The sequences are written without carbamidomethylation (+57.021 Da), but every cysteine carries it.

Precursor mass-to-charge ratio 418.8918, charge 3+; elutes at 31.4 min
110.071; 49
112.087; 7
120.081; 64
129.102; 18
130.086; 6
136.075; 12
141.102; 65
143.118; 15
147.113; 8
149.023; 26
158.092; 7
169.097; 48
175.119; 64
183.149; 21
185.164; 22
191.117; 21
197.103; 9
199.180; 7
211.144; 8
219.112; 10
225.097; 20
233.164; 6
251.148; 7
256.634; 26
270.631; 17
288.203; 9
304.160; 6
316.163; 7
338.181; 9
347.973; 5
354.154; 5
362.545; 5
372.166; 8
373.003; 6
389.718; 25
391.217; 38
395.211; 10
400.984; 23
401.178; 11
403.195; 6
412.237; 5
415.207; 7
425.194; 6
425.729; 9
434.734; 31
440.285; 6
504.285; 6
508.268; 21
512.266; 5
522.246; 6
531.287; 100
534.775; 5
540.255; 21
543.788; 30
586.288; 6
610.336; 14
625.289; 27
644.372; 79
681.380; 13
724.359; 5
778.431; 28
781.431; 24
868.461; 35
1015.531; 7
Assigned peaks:
y1 +R	175.119
y2 +E	304.160
y4 +LN	531.287
y5 +L	644.372
y6 +H	781.431
y6++	391.217
y7 +S	868.461
y7++	434.734
y8 +F	1015.531
y8++	508.268
y9++ +A	543.788
y10+++ +P	395.211
b2 +AP	169.097
y1-NH3	158.092
y3-NH3	401.178
y7-H2O++	425.729
a2	141.102
int AF-CO	191.117
int SH-CO	197.103
int AF	219.112
int SH	225.097
int HL	251.148
int PAF	316.163
int SHL	338.181
int FSH-H2O	354.154
int FSH	372.166
int PAFS	403.195
int PAFSH	540.255
imm(H)	110.071
imm(R-NH3)	112.087
imm(F)	120.081
Sequence: APAFSHLLNER [0.99]
PTMs: none
Mass error: +1.5 ppm
Share of listed intensity explained: 67%
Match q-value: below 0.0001
Residues the ladder does not order: L8-N9

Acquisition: Protease used: trypsin. Instrument and fragmentation method: Q Exactive, HCD.